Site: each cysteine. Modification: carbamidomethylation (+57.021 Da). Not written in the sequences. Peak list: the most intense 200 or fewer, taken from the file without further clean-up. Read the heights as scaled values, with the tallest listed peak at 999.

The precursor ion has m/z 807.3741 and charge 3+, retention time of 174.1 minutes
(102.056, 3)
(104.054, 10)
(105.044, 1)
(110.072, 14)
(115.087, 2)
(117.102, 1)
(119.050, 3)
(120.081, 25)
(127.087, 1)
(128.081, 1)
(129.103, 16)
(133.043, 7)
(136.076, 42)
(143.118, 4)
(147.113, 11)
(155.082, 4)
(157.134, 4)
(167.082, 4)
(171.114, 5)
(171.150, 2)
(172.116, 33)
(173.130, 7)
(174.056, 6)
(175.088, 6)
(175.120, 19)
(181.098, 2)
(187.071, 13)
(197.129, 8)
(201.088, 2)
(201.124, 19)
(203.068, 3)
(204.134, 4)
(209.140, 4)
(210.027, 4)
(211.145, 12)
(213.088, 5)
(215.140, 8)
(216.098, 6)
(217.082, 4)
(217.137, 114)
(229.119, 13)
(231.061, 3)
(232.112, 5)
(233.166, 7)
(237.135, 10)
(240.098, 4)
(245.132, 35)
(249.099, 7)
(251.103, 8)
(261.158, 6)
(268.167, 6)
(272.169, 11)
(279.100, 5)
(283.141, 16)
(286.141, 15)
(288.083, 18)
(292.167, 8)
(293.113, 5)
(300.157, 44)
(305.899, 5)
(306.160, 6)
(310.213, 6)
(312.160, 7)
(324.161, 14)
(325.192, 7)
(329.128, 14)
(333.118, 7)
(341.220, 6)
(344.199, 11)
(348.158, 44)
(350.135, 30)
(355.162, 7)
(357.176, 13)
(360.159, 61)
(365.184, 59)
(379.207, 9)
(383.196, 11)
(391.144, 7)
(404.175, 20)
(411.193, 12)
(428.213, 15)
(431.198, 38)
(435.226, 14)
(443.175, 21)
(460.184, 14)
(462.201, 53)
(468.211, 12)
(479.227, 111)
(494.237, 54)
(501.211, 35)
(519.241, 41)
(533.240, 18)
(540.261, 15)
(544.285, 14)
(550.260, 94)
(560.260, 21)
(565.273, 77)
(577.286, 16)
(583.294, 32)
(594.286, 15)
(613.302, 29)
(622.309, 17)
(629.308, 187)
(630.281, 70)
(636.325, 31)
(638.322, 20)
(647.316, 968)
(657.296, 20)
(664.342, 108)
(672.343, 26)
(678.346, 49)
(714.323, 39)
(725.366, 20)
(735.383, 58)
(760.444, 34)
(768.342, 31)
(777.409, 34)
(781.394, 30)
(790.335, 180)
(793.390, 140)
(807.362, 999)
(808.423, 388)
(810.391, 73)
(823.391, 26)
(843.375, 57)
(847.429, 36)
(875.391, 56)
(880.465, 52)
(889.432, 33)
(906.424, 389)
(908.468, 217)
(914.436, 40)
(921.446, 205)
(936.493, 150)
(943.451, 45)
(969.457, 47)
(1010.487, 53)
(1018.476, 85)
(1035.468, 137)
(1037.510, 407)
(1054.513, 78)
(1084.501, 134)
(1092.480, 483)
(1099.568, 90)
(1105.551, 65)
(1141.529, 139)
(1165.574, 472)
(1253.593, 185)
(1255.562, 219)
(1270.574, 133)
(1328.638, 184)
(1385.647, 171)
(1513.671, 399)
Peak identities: [(102.056, "immonium E"), (104.054, "immonium M"), (110.072, "immonium H"), (129.103, "y1-H2O"), (133.043, "immonium C(cam)"), (136.076, "immonium Y"), (147.113, "y1"), (187.071, "int. DA"), (201.124, "int. LD-CO"), (209.140, "int. HV-CO"), (217.137, "a2"), (229.119, "int. LD"), (237.135, "int. HV"), (245.132, "b2"), (283.141, "int. PAN"), (286.141, "int. GEV"), (300.157, "int. LDA"), (324.161, "y5 2+"), (329.128, "int. CPA"), (333.118, "int. NW(+31.99)"), (348.158, "y2-NH3"), (350.135, "int. YGE"), (357.176, "int. VEQ"), (360.159, "b3"), (365.184, "y2"), (404.175, "y6 2+"), (428.213, "int. DALQ"), (431.198, "b4"), (443.175, "int. CPAN"), (462.201, "y3-NH3"), (479.227, "y3"), (494.237, "int. QHVE"), (501.211, "int. PANW(+31.99)"), (533.240, "y4-NH3"), (544.285, "b5"), (550.260, "y4"), (583.294, "b10 2+"), (630.281, "y5-NH3"), (647.316, "y5"), (672.343, "b6"), (790.335, "y6-NH3"), (906.424, "y7"), (908.468, "b8"), (1035.468, "y8"), (1037.510, "b9"), (1092.480, "y9"), (1165.574, "b10"), (1255.562, "y10"), (1328.638, "b11"), (1385.647, "b12")]
Top candidate: MLDALQHVEQYGEVCPANW(+31.99)K
Reliability: 90%
Also possible: none in contention
Elemental formula: C105H158N28O34S2; Backbone bonds with an ion: 17 of 19; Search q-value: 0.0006; Taxon: Toxoplasma gondii; Precursor neutral mass: 2419.100 Da; Order taken from the database: M1-L2, H7-V8

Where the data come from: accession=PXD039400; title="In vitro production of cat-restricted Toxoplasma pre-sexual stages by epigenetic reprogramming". Species listed for the study: Homo sapiens and Toxoplasma gondii RH. Recorded for this sample: strain: RH AP2XII-1 mAID / AP2XI-2 mAID; material: infected human foreskin fibroblast cells; genotype: AP2XII-1 and AP2XI-2 conditional double knockdown (auxin-inducible degron); treatment: indole-3-acetic acid (AP2 depletion); time: 48 h; medium: DMEM with 10% fetal bovine serum. The protease used was trypsin. Instrument for these spectra: Q Exactive HF.